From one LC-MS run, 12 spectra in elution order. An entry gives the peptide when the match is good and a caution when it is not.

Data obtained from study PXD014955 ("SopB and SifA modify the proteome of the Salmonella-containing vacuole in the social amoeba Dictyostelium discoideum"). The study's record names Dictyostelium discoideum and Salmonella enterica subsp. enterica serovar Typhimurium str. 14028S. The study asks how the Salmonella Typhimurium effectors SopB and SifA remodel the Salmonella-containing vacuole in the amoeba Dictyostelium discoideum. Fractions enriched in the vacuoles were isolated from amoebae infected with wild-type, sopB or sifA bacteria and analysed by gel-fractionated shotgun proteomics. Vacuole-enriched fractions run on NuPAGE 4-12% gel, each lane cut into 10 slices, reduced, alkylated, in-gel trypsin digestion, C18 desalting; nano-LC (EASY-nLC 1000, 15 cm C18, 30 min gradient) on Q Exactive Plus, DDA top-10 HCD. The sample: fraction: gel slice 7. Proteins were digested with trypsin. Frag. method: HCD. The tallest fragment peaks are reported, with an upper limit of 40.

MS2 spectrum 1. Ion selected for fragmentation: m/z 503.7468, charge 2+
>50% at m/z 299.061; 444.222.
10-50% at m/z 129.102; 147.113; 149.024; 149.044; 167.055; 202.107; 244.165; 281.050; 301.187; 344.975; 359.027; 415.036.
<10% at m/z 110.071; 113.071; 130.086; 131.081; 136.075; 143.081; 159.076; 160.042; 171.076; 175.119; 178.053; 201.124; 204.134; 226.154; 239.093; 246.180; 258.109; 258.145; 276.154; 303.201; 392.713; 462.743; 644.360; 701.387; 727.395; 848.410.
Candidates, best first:
  GTM(+15.99)GTE(+57.02)IPK, probability 70%
  another sequence or form, probability 30%
Matched peaks:
129.102: y1-H2O
130.086: y1-NH3
131.081: a2
147.113: y1
159.076: b2
226.154: y2-H2O
244.165: y2
644.360: y5
701.387: y6
848.410: y7

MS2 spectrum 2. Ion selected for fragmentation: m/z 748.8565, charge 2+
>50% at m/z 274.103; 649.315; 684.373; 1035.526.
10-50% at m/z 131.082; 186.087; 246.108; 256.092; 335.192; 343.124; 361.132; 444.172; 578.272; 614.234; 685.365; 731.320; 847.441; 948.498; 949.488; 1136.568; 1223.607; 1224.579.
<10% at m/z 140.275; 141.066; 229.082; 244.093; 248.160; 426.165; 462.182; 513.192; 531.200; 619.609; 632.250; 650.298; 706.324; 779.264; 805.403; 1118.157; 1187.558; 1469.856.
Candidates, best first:
  (+57.02)-TDSTSTVVANESTK, probability 40%
  TD(+57.02)STSTVVANESTK, probability 35%
  another sequence or form, probability 25%
Matched peaks (first sequence):
131.082: a1
186.087: AN internal
244.093: NE internal
246.108: a2
248.160: y2
256.092: b2-H2O
274.103: b2
335.192: y3
343.124: b3-H2O
361.132: b3
444.172: b4-H2O
462.182: b4
531.200: b5-H2O
578.272: y5
632.250: b6-H2O
649.315: y6
731.320: b7-H2O
847.441: y8
948.498: y9
1035.526: y10
1136.568: y11
1223.607: y12

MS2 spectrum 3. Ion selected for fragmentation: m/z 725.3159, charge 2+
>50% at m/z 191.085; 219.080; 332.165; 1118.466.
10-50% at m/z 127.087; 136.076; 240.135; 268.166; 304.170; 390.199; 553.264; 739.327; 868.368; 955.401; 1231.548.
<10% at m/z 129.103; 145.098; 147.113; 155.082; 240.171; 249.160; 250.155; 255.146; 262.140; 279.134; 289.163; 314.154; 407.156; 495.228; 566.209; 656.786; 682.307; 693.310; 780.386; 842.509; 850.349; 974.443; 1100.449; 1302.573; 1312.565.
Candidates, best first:
  M(+15.99)AIYSEGEYGADK, probability 99%
Molecular formula: C62H92N14O24S; Cleavages seen: 10 of 12; Source protein: Probable malate dehydrogenase 2, mitochondrial (mdhB, Q54D04); Specificity: one end was not made by the enzyme
Matched peaks:
129.103: y1-H2O
136.076: imm. Y
147.113: y1
155.082: b2-CH4SO
191.085: a2
219.080: b2
262.140: y2
268.166: b3-CH4SO
304.170: a3
314.154: b3-H2O
332.165: b3
390.199: y4
407.156: GEYG internal
495.228: b4
553.264: y5
682.307: y6
739.327: y7
868.368: y8
955.401: y9
1100.449: y10-H2O
1118.466: y10
1231.548: y11

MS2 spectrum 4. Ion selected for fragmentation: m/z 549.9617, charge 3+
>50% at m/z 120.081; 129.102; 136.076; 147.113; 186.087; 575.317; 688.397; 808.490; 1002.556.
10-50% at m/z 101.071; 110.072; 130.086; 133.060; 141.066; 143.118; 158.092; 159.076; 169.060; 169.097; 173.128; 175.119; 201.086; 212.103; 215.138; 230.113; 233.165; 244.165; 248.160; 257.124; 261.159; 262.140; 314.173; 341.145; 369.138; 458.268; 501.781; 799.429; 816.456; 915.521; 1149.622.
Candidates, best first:
  ANAEIFSVQGK(+57.02)ALDK, probability 60%
  ANAEIFSVQGKALD(+57.02)K, probability 10%
  another sequence or form, probability 30%
Matched peaks (first sequence):
101.071: imm. Q
120.081: imm. F
129.102: y1-H2O
130.086: y1-NH3
147.113: y1
158.092: a2
169.060: b2-NH3
186.087: b2
201.086: AE internal
233.165: IF-CO internal
257.124: b3
261.159: IF internal
262.140: y2
314.173: AEI internal
369.138: b4-NH3
458.268: y8 2+
501.781: y9 2+
575.317: y10 2+
688.397: y6
799.429: y7-NH3
816.456: y7
915.521: y8
1002.556: y9
1149.622: y10

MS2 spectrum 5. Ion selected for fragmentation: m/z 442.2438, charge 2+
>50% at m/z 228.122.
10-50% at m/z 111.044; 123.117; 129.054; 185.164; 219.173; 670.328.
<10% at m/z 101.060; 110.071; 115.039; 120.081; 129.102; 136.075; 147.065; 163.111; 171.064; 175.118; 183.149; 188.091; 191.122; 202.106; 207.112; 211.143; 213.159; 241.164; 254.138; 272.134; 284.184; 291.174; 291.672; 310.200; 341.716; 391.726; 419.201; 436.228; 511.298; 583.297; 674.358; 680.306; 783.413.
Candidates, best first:
  VLSFFNR picked at isotope +1, probability 90%
Molecular formula: C42H63N11O10; Cleavages seen: 5 of 6; Source protein: 3'(2'),5'-bisphosphate nucleotidase (DDB_G0268652, Q55F34)
Matched peaks:
120.081: imm. F
175.118: y1
185.164: a2
213.159: b2
272.134: y2-NH3
419.201: y3-NH3
436.228: y3
583.297: y4
670.328: y5
783.413: y6

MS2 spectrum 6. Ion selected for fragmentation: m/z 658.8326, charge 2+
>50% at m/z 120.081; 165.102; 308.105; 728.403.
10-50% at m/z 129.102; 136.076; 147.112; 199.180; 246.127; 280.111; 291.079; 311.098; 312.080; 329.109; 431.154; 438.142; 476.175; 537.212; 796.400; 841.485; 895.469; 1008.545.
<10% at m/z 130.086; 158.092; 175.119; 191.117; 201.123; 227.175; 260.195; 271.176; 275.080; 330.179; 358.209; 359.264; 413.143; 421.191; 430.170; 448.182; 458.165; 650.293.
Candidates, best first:
  FC(+57.02)IVC(+57.02)NYVIK picked at isotope +1, probability 99%
Molecular formula: C60H94N14O15S2; Cleavages seen: 6 of 9; Source protein: Probable replication factor C subunit 5 (rfc5, Q54ST4)
Matched peaks:
120.081: imm. F
129.102: y1-H2O
130.086: y1-NH3
136.076: imm. Y
147.112: y1
260.195: y2
280.111: a2
308.105: b2
359.264: y3
421.191: b3
438.142: C(+57.02)NY internal
537.212: VC(+57.02)NY internal
796.400: y6
895.469: y7
1008.545: y8

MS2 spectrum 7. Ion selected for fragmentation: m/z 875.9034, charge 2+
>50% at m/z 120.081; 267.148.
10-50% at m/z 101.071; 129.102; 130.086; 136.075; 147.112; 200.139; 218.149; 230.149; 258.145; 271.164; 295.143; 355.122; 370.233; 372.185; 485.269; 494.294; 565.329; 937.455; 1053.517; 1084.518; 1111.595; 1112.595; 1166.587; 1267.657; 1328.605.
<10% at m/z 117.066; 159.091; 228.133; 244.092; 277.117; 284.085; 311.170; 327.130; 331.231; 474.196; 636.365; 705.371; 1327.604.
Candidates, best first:
  FFEN(+0.98)GAFGEDAAYIAK, probability 90%
Molecular formula: C82H111N17O26; Cleavages seen: 10 of 15; Source protein: J domain-containing protein (DDB_G0272342, Q86KX9)
Matched peaks:
120.081: imm. F
129.102: y1-H2O
130.086: y1-NH3
136.075: imm. Y
147.112: y1
200.139: y2-H2O
218.149: y2
244.092: N(+0.98)GA internal
267.148: a2
277.117: FE internal
295.143: b2
331.231: y3
494.294: y4
565.329: y5
636.365: y6
937.455: y9
1084.518: y10
1327.604: y13

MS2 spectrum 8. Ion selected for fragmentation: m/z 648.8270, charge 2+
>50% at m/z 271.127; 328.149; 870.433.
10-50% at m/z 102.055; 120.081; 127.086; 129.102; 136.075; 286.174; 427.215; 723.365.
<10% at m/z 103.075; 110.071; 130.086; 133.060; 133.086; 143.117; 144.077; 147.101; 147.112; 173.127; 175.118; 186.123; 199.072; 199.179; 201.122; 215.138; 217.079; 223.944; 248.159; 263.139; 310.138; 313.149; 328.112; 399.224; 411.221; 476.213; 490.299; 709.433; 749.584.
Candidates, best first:
  (+27.99)-IEGVFPTNYTK, probability 90%
Molecular formula: C60H89N13O19; Cleavages seen: 7 of 10; Source protein: WH2 domain-containing protein (DDB_G0269708, Q55DC0)
Matched peaks:
102.055: imm. E
120.081: imm. F
129.102: y1-H2O
130.086: y1-NH3
136.075: imm. Y
147.112: y1
248.159: y2
271.127: b2
310.138: b3-H2O
313.149: PTN internal
328.149: b3
399.224: a4
411.221: y3
427.215: b4
476.213: PTNY internal
723.365: y6
870.433: y7

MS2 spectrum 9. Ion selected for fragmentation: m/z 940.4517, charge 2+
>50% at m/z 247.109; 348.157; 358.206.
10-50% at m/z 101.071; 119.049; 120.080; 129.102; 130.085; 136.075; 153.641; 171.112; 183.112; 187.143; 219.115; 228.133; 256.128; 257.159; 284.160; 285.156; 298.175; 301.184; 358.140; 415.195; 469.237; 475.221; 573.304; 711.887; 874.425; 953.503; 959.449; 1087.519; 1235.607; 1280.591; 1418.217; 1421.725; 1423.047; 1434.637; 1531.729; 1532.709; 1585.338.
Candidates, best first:
  M(+15.99)VTPSLFQYFYQPNK picked at isotope +1, probability 40%
  M(+15.99)VTPSLFQ(+0.98)YFYQPNK, probability 5%
  another sequence or form, probability 55%
Matched peaks (first sequence):
101.071: imm. Q
120.080: imm. F
129.102: y1-H2O
130.085: y1-NH3
136.075: imm. Y
183.112: b2-CH4SO
219.115: a2
247.109: b2
284.160: b3-CH4SO
298.175: VTP internal
348.157: b3
358.206: y3
469.237: y4-NH3
959.449: y7
1087.519: y8
1531.729: y12

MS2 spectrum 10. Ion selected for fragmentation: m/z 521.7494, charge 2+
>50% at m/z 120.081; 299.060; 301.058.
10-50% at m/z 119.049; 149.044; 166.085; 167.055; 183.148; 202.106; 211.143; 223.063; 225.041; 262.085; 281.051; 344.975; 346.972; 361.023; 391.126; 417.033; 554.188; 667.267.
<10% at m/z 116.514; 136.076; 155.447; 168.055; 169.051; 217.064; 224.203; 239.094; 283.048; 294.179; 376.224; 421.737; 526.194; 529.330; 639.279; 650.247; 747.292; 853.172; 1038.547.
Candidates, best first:
  M(+15.99)NQ(+0.98)YIPIF, probability 95%
Molecular formula: C49H71N9O14S; Cleavages seen: 5 of 7; Source protein: V-type proton ATPase subunit d (vatD-1, P54641)
Matched peaks:
120.081: imm. F
136.076: imm. Y
166.085: y1
262.085: b2
376.224: y3
391.126: b3
526.194: a4
554.188: b4
639.279: a5
650.247: b5-NH3
667.267: b5
747.292: b6-NH3

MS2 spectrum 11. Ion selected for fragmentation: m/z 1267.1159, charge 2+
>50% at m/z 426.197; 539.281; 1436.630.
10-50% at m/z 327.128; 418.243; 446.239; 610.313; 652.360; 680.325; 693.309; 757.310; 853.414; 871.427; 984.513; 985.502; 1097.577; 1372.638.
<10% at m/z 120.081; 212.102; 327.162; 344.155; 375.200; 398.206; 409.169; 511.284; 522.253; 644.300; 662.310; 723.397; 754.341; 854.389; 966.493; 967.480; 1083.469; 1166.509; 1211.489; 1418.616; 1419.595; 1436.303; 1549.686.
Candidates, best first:
  AGVFAPNDVIIPAGPTGM(+15.99)EPTQTSF, probability 90%
Molecular formula: C113H173N27O37S; Cleavages seen: 6 of 24; Source protein: Large ribosomal subunit protein uL10 (rplp0, P22685); Specificity: one end was not made by the enzyme
Matched peaks:
120.081: imm. F
327.128: PND internal
375.200: b4
418.243: a5
426.197: PNDV internal
446.239: b5
539.281: PNDVI internal
652.360: PNDVII internal
662.310: y6-H2O
680.325: y6
754.341: b8-H2O
853.414: b9-H2O
871.427: b9
966.493: b10-H2O
967.480: b10-NH3
984.513: b10
1372.638: y14-CH4SO
1418.616: y14-H2O
1419.595: y14-NH3
1436.630: y14

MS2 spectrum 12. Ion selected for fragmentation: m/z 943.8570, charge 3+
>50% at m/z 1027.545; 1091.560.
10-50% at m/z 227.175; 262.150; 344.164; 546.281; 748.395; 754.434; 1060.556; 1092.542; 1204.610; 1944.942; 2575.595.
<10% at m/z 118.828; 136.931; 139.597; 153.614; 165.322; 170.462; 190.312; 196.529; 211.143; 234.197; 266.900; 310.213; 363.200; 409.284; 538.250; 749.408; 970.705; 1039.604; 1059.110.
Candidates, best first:
  ILTVANTNVIGTLNTVLPM(+15.99)VPIFESR picked at isotope +1, probability 55%
  another sequence or form, probability 45%
Matched peaks:
227.175: b2
262.150: y2
310.213: b3-H2O
344.164: PM(+15.99)V internal
409.284: b4-H2O
546.281: y9 2+
748.395: y6
1039.604: b10
1091.560: y9